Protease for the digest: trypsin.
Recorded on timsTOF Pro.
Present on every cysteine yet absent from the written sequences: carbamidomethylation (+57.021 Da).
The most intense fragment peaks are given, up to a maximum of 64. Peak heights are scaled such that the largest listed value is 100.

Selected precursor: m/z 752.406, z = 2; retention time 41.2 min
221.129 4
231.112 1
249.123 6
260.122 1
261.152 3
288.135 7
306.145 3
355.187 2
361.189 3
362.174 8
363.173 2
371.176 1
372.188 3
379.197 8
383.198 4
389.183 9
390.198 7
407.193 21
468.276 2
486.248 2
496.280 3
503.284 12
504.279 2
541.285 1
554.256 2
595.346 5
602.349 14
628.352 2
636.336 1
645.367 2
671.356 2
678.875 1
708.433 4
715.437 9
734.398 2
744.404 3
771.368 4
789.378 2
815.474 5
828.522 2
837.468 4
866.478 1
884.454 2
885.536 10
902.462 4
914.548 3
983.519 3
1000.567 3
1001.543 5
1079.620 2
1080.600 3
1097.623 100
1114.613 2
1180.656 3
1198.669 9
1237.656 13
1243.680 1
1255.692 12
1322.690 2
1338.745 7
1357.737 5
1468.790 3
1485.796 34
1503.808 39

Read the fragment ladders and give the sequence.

The precursor is at m/z 752.406, its charge is 2+, and its neutral mass is 1502.797 Da.

From the C-terminus, the y series, with water plus one proton (19.018) as its origin:
y2 261.152: +242.134 = a gap, perhaps E + L/I, or K + N
y3 390.198: +129.046 = E
y4 503.284: +113.086 = L/I
y5 602.349: +99.065 = V
y6 715.437: +113.088 = L/I
y7 828.522: +113.085 = L/I
y8 885.536: +57.014 = G
y9 1000.567: +115.031 = D
y10 1097.623: +97.056 = P
y11 1198.669: +101.046 = T
y12 1255.692: +57.023 = G
From the end of the y ladder to the whole peptide (MH+): 248.11 = a gap, perhaps F + T

Start at 1.007 (a proton) and follow the b series from the N-terminus:
b2 249.123: +248.116 = a gap, perhaps F + T
b3 306.145: +57.022 = G
b4 407.193: +101.048 = T
b 789.378: +382.185 = a gap (residues unknown)
b 902.462: +113.084 = L/I
b 1001.543: +99.081 = V
b 1114.613: +113.070 = L/I
MH+ minus water minus the last b ion: 371.18 = a gap (residues unknown)

That gives <gap 248.116>GTPDGLLVLE<gap 242.134>; these steps do not settle the rest. Mass does not tell L from I, so L stands for either.

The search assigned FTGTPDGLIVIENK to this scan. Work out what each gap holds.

- FT: calculated 248.116, observed 248.116
- NK: calculated 242.138, observed 242.134
Calculated mass 1502.798 Da; observed 1502.797 Da.

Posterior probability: 99%
Peak identities:
m/z 221.13: a2
m/z 231.11: b2-H2O
m/z 249.12: b2
m/z 260.12: int. TGT
m/z 261.15: y2
m/z 288.14: b3-H2O
m/z 306.15: b3
m/z 372.19: y3-H2O
m/z 379.20: a4
m/z 389.18: b4-H2O
m/z 390.20: y3
m/z 407.19: b4
m/z 496.28: int. PDGLI
m/z 503.28: y4
m/z 595.35: int. PDGLIV
m/z 602.35: y5
m/z 628.35: y12++
m/z 678.88: y13++
m/z 715.44: y6
m/z 771.37: b8-H2O
m/z 789.38: b8
m/z 828.52: y7
m/z 884.45: b9-H2O
m/z 885.54: y8
m/z 902.46: b9
m/z 983.52: b10-H2O
m/z 1000.57: y9
m/z 1001.54: b10
m/z 1079.62: y10-H2O
m/z 1080.60: y10-NH3
m/z 1097.62: y10
m/z 1114.61: b11
m/z 1180.66: y11-H2O
m/z 1198.67: y11
m/z 1255.69: y12
m/z 1338.75: y13-H2O
m/z 1503.81: parent